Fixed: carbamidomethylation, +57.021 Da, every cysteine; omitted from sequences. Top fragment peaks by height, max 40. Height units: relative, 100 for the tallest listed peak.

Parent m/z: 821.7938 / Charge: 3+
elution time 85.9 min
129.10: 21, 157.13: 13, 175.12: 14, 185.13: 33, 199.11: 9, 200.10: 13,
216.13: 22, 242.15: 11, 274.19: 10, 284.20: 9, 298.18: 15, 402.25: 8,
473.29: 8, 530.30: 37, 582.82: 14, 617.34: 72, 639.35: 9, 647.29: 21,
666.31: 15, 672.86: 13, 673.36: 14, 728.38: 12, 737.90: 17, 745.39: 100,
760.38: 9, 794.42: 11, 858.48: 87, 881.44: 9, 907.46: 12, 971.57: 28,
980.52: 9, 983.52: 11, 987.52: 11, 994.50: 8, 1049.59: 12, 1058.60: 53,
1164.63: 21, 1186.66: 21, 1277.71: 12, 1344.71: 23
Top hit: IAVSKPN[Deamidated]GPLADLQSLLQSGAQVR
Probability correct: 90%
Runners-up: nothing close
Elemental formula: C107H183N31O35
Precursor error: +4.2 ppm
Precursor neutral mass: 2462.360 Da
Order taken from the database: I1-A2, S4-A11
Fragment matches:
129.10: 21 "unknown", 157.13: 13 "a2", 175.12: 14 "y1", 185.13: 33 "b2", 199.11: 9 "unknown", 200.10: 13 "int(AQ)",
216.13: 22 "int(SK)", 242.15: 11 "int(LQ)", 274.19: 10 "y2", 284.20: 9 "b3", 298.18: 15 "unknown", 402.25: 8 "y3",
473.29: 8 "y4", 530.30: 37 "y5", 582.82: 14 "b12^2", 617.34: 72 "y6", 639.35: 9 "b13^2", 647.29: 21 "unknown",
666.31: 15 "unknown", 672.86: 13 "unknown", 673.36: 14 "unknown", 728.38: 12 "y7-NH3", 737.90: 17 "b15-H2O^2", 745.39: 100 "y7",
760.38: 9 "unknown", 794.42: 11 "unknown", 858.48: 87 "y8", 881.44: 9 "unknown", 907.46: 12 "unknown", 971.57: 28 "y9",
980.52: 9 "unknown", 983.52: 11 "unknown", 987.52: 11 "unknown", 994.50: 8 "unknown", 1049.59: 12 "b11", 1058.60: 53 "y10",
1164.63: 21 "b12", 1186.66: 21 "y11", 1277.71: 12 "b13", 1344.71: 23 "unknown"

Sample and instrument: organism=Mus musculus. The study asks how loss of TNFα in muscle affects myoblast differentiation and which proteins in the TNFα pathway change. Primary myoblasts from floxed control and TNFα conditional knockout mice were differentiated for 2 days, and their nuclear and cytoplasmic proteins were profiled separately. Sample details: material: primary myoblasts; genotype: floxed control (Tnf flox); time: 2 days differentiation; extract: nuclear protein fraction. The protease here was trypsin. MS/MS on Orbitrap Exploris 480, fragmentation by HCD.